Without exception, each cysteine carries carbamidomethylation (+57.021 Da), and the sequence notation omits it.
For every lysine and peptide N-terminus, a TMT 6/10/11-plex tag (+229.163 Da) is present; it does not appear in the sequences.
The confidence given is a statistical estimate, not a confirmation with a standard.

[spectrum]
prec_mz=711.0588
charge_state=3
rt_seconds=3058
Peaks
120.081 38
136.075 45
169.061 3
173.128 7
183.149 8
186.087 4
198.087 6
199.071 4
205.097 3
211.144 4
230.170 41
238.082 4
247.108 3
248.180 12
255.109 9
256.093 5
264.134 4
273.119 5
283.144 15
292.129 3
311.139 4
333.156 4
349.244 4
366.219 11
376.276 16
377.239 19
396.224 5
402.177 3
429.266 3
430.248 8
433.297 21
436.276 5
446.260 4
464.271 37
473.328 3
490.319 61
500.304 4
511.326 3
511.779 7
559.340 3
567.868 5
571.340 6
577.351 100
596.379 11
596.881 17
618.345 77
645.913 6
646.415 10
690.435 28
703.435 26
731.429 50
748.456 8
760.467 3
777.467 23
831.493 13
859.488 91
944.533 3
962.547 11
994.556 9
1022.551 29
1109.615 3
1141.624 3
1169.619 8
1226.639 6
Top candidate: FSPGLQYFGQSLSGGK, 0.99
Modifications: only the fixed ones
Elemental formula: C93[13C]8H153N21[15N]2O27
Precursor mass error: +1.4 ppm
Bonds covered: 14 of 15
Measured neutral mass: 2130.155 Da
Order not shown by the fragments: P3-G4
Assigned peaks: y1 at 376.276, y2 at 433.297, y3 at 490.319, y4 at 577.351, y5 at 690.435, y6 at 777.467, y8 at 962.547, y9 at 1109.615, b1 at 377.239, b2 at 464.271, b4 at 618.345, b5 at 731.429, b6 at 859.488, b7 at 1022.551, b8 at 1169.619, b9 at 1226.639, y4-H2O at 559.340, y8-H2O at 944.533, b2-H2O at 446.260, a1 at 349.244, a2 at 436.276, a5 at 703.435, a6 at 831.493, a7 at 994.556, a8 at 1141.624, GQ internal at 186.087, FG internal at 205.097, GQS-H2O internal at 255.109, QY-CO internal at 264.134, GQS internal at 273.119, YF-CO internal at 283.144, QY internal at 292.129, YF internal at 311.139, FGQ internal at 333.156, PGLQ internal at 396.224, imm F at 120.081, imm Y at 136.075, tag ion at 230.170

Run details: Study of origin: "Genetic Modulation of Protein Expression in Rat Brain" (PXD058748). Origin (species): Rattus norvegicus. Sample conditions: material: whole brain. Protease used: trypsin. The mass spectrometer used was Orbitrap Fusion, with HCD as the fragmentation method.